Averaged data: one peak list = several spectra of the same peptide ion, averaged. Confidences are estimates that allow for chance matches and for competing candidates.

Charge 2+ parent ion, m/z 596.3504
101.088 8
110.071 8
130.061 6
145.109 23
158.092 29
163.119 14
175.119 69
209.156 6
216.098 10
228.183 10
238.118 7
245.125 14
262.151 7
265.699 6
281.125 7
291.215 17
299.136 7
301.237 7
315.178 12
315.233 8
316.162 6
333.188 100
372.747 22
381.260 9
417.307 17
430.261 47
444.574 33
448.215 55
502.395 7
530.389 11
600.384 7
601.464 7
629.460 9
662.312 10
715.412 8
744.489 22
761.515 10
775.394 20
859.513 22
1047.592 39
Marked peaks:
mz,ion
175.119,y1 +R
262.151,y2 +S
333.188,y3 +A
448.215,y4 +D
662.312,y6 +VD
775.394,y7 +L
417.307,b1 +[iTRAQ4plex]-K[iTRAQ4plex]
530.389,b2 +L
629.460,b3 +V
744.489,b4 +D
372.747,b4++
859.513,b5 +D
430.261,b5++
158.092,y1-NH3
245.125,y2-NH3
315.178,y3-H2O
316.162,y3-NH3
216.098,y4-NH3++
502.395,a2
601.464,a3
145.109,intact tag
Rank 1: [iTRAQ4plex]-K[iTRAQ4plex]LVDDASR
Probability: 99%
Molecular formula: C45[13C]6H90N14[15N]2O16 | Monoisotopic mass: 1190.6863 Da | Intensity explained: 70% | Stretches of unproven order: none

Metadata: Sampled organism(s): Arabidopsis thaliana. The fragments were produced by HCD.